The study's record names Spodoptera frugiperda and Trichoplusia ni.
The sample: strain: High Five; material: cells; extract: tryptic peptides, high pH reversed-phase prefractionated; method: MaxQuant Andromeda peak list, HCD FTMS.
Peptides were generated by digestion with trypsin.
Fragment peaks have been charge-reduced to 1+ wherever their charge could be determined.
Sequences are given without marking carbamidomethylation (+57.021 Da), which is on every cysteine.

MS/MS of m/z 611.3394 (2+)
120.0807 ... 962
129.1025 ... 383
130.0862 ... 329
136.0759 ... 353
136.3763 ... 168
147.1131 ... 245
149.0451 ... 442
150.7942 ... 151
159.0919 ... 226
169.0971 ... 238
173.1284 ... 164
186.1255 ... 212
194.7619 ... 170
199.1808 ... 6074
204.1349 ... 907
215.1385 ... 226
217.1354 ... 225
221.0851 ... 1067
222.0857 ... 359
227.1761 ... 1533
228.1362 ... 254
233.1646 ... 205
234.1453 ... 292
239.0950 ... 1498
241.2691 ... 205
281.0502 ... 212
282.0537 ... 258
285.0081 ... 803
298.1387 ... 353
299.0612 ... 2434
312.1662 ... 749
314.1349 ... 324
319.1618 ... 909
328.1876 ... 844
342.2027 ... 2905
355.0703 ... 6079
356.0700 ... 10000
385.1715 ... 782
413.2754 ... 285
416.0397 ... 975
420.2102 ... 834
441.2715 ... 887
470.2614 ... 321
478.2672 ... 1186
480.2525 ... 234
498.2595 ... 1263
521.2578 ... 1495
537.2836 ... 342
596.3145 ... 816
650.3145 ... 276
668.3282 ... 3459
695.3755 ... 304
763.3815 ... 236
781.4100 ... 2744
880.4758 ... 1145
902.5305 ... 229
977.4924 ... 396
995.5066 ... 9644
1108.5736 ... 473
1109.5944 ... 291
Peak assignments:
ion	m/z
y9	995.5066
a2	199.1808
y6	668.3282
b3	342.2027
y7	781.4100
b2	227.1761
y5	521.2578
y9^2	498.2595
y8	880.4758
F immonium	120.0807
y3	319.1618
y2	204.1349
b4	441.2715
int. IDV	328.1876
y4	420.2102
y9-H2O	977.4924
y1-H2O	129.1025
y1-NH3	130.0862
a4	413.2754
y6-H2O	650.3145
y1	147.1131
y2-H2O	186.1255
Candidate sequences: {"LIDVIFTTDGK": "near certain"}
Mods: none; Elemental formula: C56H92N12O18; Calculated monoisotopic mass: 1220.6653 Da; Mass error: -0.8 ppm; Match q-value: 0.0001; Observed mass: 1220.664 Da